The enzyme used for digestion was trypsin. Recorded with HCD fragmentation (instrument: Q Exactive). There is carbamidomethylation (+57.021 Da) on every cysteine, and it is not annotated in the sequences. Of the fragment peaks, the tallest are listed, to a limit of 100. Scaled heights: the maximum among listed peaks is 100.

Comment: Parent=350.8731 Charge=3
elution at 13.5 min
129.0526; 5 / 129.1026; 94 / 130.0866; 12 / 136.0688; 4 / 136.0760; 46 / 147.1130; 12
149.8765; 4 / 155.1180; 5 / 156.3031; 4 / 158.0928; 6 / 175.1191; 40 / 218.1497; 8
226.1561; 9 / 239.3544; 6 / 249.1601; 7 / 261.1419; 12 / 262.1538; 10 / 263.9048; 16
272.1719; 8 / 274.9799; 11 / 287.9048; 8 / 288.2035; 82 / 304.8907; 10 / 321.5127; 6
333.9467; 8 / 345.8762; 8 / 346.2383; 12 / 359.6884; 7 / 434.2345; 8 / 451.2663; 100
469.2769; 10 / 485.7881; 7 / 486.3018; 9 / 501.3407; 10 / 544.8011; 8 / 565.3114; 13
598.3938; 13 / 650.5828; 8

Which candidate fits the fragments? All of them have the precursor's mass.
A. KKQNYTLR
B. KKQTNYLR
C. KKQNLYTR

Candidate B, KKQTNYLR.

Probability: 99%
Matched peaks: {"b2^2+": 129.1026, "imm. Y": 136.0760, "y1-NH3": 158.0928, "y1": 175.1191, "y2": 288.2035, "y3": 451.2663, "b4-NH3": 469.2769, "b4": 486.3018, "y4": 565.3114}